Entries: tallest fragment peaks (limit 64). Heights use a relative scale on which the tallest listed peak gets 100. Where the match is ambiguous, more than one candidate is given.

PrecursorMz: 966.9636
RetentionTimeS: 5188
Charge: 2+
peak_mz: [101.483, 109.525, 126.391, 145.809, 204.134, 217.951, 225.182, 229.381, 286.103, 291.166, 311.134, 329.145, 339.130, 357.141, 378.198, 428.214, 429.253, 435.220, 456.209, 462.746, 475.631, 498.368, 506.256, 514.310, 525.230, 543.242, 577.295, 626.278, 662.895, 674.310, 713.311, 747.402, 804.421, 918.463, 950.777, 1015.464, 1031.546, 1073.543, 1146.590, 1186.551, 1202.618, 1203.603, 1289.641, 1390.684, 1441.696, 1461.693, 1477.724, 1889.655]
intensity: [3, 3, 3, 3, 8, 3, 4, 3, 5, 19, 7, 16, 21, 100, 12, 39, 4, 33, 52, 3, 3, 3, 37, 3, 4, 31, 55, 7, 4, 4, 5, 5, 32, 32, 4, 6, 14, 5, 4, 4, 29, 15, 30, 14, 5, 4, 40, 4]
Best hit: [-17.0265]-QSSAVSTSGNLNGGIAAGSSGK, probability 99%
Modifications: cyclisation to pyroglutamate on the N-terminus; Monoisotopic mass: 1931.9185 Da; Bond coverage: 16 of 21; Source protein: Set1/Ash2 histone methyltransferase complex subunit ASH2 (ASH2L, Q9UBL3); Protein's organism: Homo sapiens; Stretches of unproven order: Q1-S3, G9-N10, G14-I15, G21-K22
Explained peaks:
- y2, 204.134
- y3, 291.166
- y4, 378.198
- y5, 435.220
- y6, 506.256
- y7, 577.295
- y9, 747.402
- y10, 804.421
- y11, 918.463
- y12, 1031.546
- y14, 1202.618
- y15, 1289.641
- y16, 1390.684
- y17, 1477.724
- b3, 286.103
- b4, 357.141
- b5, 456.209
- b6, 543.242
- b11, 1015.464
- b4-H2O, 339.130
- b6-H2O, 525.230
- b7-H2O, 626.278
- b8-H2O, 713.311
- a4, 329.145
- a5, 428.214

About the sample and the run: organism=Homo sapiens. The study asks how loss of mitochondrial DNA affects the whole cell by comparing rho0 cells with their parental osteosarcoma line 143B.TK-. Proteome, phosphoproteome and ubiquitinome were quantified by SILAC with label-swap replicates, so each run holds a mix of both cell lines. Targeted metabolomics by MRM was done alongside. Sample details: material: cells; strain: 143B.TK- and its rho0 derivative (mixed); method: SILAC labelling, Q Exactive; silac mix: rho0 cells versus parental 143B.TK- cells. Protein digestion was performed with trypsin. Precursor fragmentation: HCD.